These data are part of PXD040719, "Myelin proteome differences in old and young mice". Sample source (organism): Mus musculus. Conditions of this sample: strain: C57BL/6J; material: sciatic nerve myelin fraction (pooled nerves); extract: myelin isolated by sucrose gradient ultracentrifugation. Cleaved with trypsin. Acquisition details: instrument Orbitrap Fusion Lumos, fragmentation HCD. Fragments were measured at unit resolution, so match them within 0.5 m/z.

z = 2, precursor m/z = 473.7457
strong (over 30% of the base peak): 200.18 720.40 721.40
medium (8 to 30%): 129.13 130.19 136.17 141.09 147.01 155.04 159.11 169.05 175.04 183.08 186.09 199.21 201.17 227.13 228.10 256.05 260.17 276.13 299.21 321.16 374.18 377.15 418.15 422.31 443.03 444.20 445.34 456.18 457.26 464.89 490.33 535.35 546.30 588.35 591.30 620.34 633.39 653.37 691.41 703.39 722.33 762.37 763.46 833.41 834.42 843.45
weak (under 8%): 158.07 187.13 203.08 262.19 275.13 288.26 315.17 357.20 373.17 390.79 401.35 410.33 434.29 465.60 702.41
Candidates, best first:
1. LSQQVDEK (80%)
2. LLEGEETR (10%)
Measured neutral mass: 945.477 Da
Matched peaks (first sequence): [(147.01, "y1"), (276.13, "y2"), (490.33, "y4"), (833.41, "y7"), (457.26, "b4"), (129.13, "y1-H2O"), (373.17, "y3-H2O"), (183.08, "b2-H2O"), (653.37, "b6-H2O"), (374.18, "y3-NH3 or y6(2+)"), (464.89, "precursor-H2O(2+)")]